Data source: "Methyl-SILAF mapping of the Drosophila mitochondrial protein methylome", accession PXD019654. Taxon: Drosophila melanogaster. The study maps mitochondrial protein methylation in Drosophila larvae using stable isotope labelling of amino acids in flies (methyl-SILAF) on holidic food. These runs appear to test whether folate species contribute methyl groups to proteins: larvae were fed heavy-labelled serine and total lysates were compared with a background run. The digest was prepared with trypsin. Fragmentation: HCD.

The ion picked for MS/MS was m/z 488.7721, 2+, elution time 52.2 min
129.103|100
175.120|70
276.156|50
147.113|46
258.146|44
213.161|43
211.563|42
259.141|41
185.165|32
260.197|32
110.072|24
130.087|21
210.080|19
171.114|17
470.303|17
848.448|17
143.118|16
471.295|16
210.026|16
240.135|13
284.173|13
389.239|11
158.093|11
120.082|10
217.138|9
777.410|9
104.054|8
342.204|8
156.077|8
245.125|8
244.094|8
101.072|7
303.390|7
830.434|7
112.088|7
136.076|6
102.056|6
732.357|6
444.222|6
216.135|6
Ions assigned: 147.113 (y1 +K), 284.173 (y2 +H), 777.410 (y6), 848.448 (y7 +A), 830.434 (b7), 129.103 (y1-H2O), 130.087 (y1-NH3), 101.072 (immonium Q), 110.072 (immonium H), 120.082 (immonium F)
Proposed peptide: KAFQFAHK
ID confidence: secure
Next best: none
Mass error: +0.6 ppm | Intensity explained: 30% | Bond coverage: 4 of 7 | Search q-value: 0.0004 | Source protein: Cytochrome c oxidase assembly factor 7 homolog (Coa7, Q9W5N0) | Position in protein: 198-205 | Order not fixed by the main ion series: F3-A6